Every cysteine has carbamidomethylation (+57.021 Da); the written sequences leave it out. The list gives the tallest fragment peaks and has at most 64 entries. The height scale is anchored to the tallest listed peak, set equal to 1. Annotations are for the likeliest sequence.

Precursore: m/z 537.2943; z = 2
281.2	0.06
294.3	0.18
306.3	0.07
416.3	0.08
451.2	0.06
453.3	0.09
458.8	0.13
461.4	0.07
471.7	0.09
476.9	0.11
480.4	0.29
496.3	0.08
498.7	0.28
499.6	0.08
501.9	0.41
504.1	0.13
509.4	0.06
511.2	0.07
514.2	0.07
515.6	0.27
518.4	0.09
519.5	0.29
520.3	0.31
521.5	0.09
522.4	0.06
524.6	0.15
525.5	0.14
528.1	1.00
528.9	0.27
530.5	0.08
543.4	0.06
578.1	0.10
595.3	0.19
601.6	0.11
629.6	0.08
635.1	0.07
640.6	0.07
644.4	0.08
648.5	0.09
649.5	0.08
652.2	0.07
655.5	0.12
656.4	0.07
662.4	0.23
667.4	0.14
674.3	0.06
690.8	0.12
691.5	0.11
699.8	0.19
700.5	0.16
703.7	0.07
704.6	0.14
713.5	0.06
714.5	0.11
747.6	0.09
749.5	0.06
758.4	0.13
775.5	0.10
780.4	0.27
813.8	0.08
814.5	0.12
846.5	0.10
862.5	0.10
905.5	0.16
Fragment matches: 662.4 [y6], 775.5 [y7], 862.5 [y8], 480.4 [y9^2+], 713.5 [b7], 814.5 [b8], 644.4 [y6-H2O], 758.4 [y7-NH3], 281.2 [b3-H2O], 528.1 [parent-H2O^2+]
Call: NPSLSDVTKL
Est. probability: 0.99
Modified residues: none; Monoisotopic mass: 1072.5764 Da; Matched intensity: 24%; Cleavages seen: 6 of 9; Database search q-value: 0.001; Precursor neutral mass: 1072.574 Da; Stretches of unproven order: S5-V7, K9-L10

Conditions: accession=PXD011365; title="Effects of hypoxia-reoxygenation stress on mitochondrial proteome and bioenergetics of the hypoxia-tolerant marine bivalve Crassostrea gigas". The sample originates from Magallana gigas. Experimental condition: material: gill mitochondria; extract: phosphoprotein-enriched mitochondrial proteins. Protease: trypsin. Fragment tolerance: 0.5 m/z.